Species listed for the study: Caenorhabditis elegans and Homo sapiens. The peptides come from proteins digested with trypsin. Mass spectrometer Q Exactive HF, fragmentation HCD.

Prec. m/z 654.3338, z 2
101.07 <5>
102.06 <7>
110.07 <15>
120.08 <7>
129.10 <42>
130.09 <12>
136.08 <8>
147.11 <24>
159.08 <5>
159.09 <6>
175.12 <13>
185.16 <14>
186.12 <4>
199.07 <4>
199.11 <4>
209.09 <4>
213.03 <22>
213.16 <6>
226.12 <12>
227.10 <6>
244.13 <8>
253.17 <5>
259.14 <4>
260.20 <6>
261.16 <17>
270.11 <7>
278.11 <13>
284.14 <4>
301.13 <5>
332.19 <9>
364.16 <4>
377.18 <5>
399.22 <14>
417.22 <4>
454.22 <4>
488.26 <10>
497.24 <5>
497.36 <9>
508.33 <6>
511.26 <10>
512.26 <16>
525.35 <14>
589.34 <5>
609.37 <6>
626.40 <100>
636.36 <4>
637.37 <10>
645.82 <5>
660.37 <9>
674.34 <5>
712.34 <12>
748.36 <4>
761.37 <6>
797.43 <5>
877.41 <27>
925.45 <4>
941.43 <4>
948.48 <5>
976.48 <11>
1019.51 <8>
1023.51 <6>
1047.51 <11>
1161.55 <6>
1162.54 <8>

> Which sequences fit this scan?
- LRDEFSEVANK	very strong, 99%

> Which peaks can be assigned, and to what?
147.11: y1, 261.16: y2, 332.19: y3, 748.36: b6, 877.41: b7, 976.48: b8, 1047.51: b9, 1161.55: b10, 129.10: y1-H2O, 130.09: y1-NH3, 244.13: y2-NH3, 253.17: b2-NH3, 497.24: b4-NH3, 948.48: a8, 1019.51: a9, 645.82: prec-NH3^2, 102.06: imm(E), 120.08: imm(F), 1162.54: b10 M+1

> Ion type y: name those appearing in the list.
y1, y2 and y3.